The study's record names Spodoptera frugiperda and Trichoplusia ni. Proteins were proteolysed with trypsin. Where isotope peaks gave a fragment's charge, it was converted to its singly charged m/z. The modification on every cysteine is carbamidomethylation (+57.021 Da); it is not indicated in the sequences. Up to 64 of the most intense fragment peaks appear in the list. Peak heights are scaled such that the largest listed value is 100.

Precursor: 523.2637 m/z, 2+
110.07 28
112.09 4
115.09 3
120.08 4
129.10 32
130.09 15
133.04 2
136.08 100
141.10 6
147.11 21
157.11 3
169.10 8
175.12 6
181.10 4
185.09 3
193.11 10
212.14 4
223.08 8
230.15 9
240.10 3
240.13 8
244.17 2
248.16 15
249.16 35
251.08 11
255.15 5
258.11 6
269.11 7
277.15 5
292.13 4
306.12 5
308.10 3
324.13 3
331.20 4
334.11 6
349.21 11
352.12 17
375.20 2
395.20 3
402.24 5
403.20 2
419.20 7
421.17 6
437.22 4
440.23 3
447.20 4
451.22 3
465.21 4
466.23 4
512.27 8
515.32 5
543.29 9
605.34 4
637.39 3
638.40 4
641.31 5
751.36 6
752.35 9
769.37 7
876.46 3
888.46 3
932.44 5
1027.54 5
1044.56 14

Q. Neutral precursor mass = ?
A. The calculation (m/z − 1.00728) × 2 returns 1044.513 Da.

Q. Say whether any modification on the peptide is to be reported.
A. No, none.

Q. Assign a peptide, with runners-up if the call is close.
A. LYQEYTTK (secure)

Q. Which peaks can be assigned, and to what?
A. {"147.11": "y1", "248.16": "y2", "349.21": "y3", "512.27": "y4", "641.31": "y5", "769.37": "y6", "932.44": "y7", "277.15": "b2", "129.10": "y1-H2O", "130.09": "y1-NH3", "230.15": "y2-H2O", "331.20": "y3-H2O", "751.36": "y6-H2O", "752.35": "y6-NH3", "249.16": "a2", "240.10": "internal QE-H2O", "258.11": "internal QE", "292.13": "internal YQ", "421.17": "internal YQE", "136.08": "immonium Y"}